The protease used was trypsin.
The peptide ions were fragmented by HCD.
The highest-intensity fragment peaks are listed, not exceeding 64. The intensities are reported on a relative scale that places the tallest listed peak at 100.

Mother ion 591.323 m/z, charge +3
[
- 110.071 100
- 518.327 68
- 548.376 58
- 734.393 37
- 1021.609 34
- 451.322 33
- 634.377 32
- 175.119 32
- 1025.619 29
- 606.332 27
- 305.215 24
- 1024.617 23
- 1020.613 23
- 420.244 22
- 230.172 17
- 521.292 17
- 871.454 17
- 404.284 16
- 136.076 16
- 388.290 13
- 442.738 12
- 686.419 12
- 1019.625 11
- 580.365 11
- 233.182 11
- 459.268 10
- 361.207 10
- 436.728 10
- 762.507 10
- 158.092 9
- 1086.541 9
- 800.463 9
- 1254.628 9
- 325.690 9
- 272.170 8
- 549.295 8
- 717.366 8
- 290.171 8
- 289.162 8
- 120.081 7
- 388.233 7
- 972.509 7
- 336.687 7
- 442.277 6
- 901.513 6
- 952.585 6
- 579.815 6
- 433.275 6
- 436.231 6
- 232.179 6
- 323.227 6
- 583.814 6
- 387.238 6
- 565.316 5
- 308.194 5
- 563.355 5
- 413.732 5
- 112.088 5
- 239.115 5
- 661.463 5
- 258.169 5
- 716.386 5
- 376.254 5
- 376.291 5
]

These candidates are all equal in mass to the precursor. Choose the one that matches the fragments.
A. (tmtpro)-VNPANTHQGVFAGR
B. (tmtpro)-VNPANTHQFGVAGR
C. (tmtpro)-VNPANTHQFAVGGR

Best fit: C
Matching b and y ions: 14 for A, 15 for B and 17 for C.

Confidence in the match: near certain, 99%
Explained peaks: imm. H = 110.07, b2 = 518.33, y7 = 734.39, y1 = 175.12, y6 = 606.33, intact tag = 305.22, y8 = 871.45, b1 = 404.28, b4 = 686.42, y5 = 459.27, y1-NH3 = 158.09, y10 = 1086.54, b5 = 800.46, y12 = 1254.63, y7-NH3 = 717.37, y3 = 289.16, imm. F = 120.08, y4 = 388.23, y9 = 972.51, b6 = 901.51, y8 2+ = 436.23, b8 2+ = 583.81, imm. R-NH3 = 112.09, int. TH = 239.12, a1 = 376.29